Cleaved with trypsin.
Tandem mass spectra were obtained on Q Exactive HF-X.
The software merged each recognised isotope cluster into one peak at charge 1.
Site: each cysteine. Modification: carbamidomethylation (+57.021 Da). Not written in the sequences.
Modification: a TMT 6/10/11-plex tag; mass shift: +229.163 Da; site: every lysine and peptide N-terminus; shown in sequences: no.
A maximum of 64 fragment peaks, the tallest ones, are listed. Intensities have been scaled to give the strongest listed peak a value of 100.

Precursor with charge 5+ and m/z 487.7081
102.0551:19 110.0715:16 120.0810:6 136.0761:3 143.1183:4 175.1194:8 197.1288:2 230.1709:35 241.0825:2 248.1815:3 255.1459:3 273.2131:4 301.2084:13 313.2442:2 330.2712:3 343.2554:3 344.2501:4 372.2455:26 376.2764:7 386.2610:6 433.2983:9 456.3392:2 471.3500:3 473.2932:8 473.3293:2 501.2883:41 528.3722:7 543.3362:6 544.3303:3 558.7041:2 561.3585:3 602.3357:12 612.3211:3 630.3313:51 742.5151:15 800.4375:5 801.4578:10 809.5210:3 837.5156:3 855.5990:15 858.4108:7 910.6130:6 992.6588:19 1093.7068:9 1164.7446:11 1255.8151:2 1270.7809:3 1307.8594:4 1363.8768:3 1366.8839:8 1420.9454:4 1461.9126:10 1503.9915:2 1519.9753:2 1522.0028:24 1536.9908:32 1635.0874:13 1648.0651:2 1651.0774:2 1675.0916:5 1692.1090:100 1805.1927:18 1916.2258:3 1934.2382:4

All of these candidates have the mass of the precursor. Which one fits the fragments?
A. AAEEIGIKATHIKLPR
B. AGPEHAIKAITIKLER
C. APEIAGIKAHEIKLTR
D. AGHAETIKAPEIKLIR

Answer: A
Matched b and y ion counts: 17 for A, 2 for B, 2 for C and 2 for D.

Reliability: 99%
Labelled peaks: 1692.1090 (y11); 630.3313 (b4); 501.2883 (b3); 230.1709 (whole tag); 372.2455 (b2); 1522.0028 (y9); 102.0551 (imm. E); 992.6588 (y6); 1805.1927 (y12); 110.0715 (imm. H); 855.5990 (y5); 742.5151 (y4); 301.2084 (b1); 1635.0874 (y10); 602.3357 (a4); 1164.7446 (y8); 1093.7068 (y7); 473.2932 (a3); 175.1194 (y1); 528.3722 (int. GIK); 1675.0916 (y11-17); 800.4375 (b6); 344.2501 (a2); 273.2131 (a1); 1934.2382 (y13); 1270.7809 (b8); 471.3500 (int. IK); 255.1459 (y2-17); 1916.2258 (y13-18); 612.3211 (b4-18); 1503.9915 (y9-18)